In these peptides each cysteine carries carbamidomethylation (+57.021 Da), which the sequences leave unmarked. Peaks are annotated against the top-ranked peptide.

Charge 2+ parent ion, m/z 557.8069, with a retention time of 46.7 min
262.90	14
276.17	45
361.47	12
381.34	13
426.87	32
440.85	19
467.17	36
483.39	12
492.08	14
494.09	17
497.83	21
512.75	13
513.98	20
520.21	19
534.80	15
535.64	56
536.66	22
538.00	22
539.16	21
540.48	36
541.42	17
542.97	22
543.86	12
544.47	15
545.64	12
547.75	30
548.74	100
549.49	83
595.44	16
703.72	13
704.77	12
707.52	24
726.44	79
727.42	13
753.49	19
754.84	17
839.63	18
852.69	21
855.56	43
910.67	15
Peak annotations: {"467.17": "y(4)", "595.44": "y(5) +Q", "726.44": "y(6) +M", "839.63": "y(7) +I", "910.67": "y(8) +A", "276.17": "b(3) +FGA", "520.21": "b(5) +IM", "548.74": "precursor-H2O++", "727.42": "y(6) 13C"}
ID: FGAIMQSNLK(+6) - high, 99%
PTMs: a heavy SILAC label on K10; Chemical formula: C43[13C]6H81N13O14S; Calculated monoisotopic mass: 1113.5948 Da; Precursor error: +4.0 ppm; Share of listed intensity explained: 33%; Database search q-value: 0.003; From protein: Leucine carboxyl methyltransferase 1 (PPM1, Q04081); Residues: 243-252; Residues the ladder does not order: F1-G2, S7-K10

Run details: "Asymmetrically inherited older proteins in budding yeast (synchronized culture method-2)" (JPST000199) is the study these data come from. Species: Saccharomyces cerevisiae. Conditions of this sample: run type: fraction series; material: daughter cells; time: one synchronized cell cycle from virgin G1 cells; fraction: 21. Digestion: trypsin. Instrument for these spectra: LTQ Orbitrap. Fragment m/z values are accurate only to about 0.5.